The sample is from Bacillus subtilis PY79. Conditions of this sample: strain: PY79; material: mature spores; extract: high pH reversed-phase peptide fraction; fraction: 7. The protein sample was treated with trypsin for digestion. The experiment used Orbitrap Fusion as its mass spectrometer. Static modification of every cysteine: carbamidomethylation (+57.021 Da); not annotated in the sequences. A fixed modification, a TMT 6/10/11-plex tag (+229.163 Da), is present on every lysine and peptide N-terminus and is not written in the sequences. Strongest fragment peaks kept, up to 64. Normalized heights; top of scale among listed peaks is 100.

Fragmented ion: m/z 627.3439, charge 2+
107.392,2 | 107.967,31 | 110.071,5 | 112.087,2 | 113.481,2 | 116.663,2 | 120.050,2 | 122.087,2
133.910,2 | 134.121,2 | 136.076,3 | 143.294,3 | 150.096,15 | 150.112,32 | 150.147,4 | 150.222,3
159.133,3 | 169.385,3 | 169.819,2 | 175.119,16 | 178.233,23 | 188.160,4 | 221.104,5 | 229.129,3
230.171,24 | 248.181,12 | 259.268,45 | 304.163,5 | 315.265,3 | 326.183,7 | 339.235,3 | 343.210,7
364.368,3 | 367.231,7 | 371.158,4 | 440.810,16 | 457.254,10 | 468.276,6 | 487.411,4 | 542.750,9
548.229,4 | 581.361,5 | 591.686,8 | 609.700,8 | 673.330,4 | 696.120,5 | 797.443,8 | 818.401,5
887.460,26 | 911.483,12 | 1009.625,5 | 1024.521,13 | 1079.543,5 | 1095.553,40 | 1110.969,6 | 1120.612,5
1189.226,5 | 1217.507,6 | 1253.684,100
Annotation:
mz,ion
175.119,y1
343.210,y3
457.254,y4
229.129,y4^2
673.330,y6
887.460,y8
367.231,b1
468.276,b2
581.361,b3
797.443,b5
911.483,b6
326.183,y3-NH3
339.235,a1
1253.684,precursor
110.071,immonium H
112.087,immonium R-NH3
230.171,cleaved tag
Candidates, best first:
* HTLSENPAR, very high
Chemical formula: C50[13C]4H89N16[15N]O17 | Calculated mass: 1252.6727 Da | Matched intensity: 40% | Backbone bonds with an ion: 6 of 8 | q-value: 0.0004 | Protein match: Probable NADH-dependent butanol dehydrogenase 1 (yugJ, O05239) | Species: Bacillus subtilis | Observed mass: 1252.673 Da | Order not fixed by the main ion series: S4-E5, P7-A8